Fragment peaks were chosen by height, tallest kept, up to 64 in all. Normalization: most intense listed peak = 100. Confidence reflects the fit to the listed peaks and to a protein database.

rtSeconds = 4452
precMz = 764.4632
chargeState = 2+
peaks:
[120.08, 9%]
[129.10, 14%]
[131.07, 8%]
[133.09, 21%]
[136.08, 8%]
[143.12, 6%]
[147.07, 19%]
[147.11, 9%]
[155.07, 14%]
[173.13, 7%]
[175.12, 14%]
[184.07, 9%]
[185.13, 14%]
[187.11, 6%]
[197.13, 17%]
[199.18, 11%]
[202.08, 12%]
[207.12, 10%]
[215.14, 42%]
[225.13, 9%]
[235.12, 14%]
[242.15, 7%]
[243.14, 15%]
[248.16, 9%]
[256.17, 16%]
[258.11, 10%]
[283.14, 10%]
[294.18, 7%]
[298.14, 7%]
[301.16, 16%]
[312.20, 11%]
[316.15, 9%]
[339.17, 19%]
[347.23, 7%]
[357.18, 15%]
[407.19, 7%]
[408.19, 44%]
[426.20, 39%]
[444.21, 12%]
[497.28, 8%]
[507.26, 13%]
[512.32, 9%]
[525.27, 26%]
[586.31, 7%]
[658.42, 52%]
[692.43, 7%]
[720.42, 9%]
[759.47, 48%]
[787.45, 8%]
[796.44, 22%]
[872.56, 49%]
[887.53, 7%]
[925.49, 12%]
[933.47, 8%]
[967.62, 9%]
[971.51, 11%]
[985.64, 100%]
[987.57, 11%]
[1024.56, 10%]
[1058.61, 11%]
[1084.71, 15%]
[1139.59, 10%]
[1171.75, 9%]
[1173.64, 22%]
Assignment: EINSVLLTPTLVTK [99%]
Modified residues: none | Formula: C69H122N16O22 | Monoisotopic mass: 1526.8920 Da | Error: +13.0 ppm | Intensity explained: 57% | Measured neutral mass: 1526.912 Da | Stretches of unproven order: E1-I2, P9-L11
Fragment annotation:
985.64	y9
658.42	y6
872.56	y8
759.47	y7
215.14	a2
426.20	b4-18
525.27	b5-18
339.17	b3-18
301.16	NSV internal
357.18	b3
1084.71	y10
243.14	b2
129.10	y1-18
444.21	b4
202.08	NS internal
312.20	LTP internal
283.14	NSV-18 internal
512.32	PTLVT internal
184.07	NS-18 internal
225.13	b2-18
967.62	y9-18
248.16	y2
1171.75	y11
147.11	y1
294.18	LTP-18 internal
347.23	y3
187.11	SV internal

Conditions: The proteins were cleaved with trypsin. Spectra were acquired by HCD fragmentation; the instrument was Orbitrap Fusion.